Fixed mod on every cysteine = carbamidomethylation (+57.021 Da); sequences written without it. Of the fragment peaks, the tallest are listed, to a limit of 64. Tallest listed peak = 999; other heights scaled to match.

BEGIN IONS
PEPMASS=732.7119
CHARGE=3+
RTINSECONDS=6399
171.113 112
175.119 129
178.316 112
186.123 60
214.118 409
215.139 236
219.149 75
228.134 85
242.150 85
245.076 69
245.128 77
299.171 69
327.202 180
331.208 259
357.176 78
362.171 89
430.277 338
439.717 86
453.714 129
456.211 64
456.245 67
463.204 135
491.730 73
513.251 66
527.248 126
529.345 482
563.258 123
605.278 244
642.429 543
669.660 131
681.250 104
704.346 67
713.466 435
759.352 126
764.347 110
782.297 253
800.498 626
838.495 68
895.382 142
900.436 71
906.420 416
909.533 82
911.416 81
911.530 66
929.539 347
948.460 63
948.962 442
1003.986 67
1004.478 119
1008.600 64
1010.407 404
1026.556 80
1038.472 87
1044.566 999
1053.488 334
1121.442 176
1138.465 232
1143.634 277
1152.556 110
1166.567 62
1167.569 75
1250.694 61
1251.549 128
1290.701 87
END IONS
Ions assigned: 175.119 y1 | 245.076 int DE | 331.208 y3 | 362.171 int FVD | 430.277 y4 | 453.714 b9^2 | 463.204 int PNHN | 527.248 b10^2 | 529.345 y5 | 605.278 b6 | 642.429 y6 | 713.466 y7 | 759.352 b8 | 800.498 y8 | 906.420 b9 | 911.530 y9-H2O | 929.539 y9 | 1026.556 y10-H2O | 1044.566 y10 | 1053.488 b10 | 1143.634 y11 | 1152.556 b11 | 1290.701 y12
Top candidate: AAPNHNPGFFVDESALVVGVR
Assignment confidence: very high, 99%
Close rivals: none found
Chemical formula: C99H150N28O29
Precursor mass error: +0.7 ppm
Precursor neutral mass: 2195.114 Da

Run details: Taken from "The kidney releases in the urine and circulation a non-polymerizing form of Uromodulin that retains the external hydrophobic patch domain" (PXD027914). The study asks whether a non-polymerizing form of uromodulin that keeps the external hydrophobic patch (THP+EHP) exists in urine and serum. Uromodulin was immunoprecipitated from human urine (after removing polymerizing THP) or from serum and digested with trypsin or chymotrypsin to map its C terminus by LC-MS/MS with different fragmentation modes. Experimental condition: organism: Homo sapiens; method: Orbitrap Fusion Lumos, trypsin digest, EThcD. Proteolysis was carried out with trypsin. Fragmentation technique: HCD.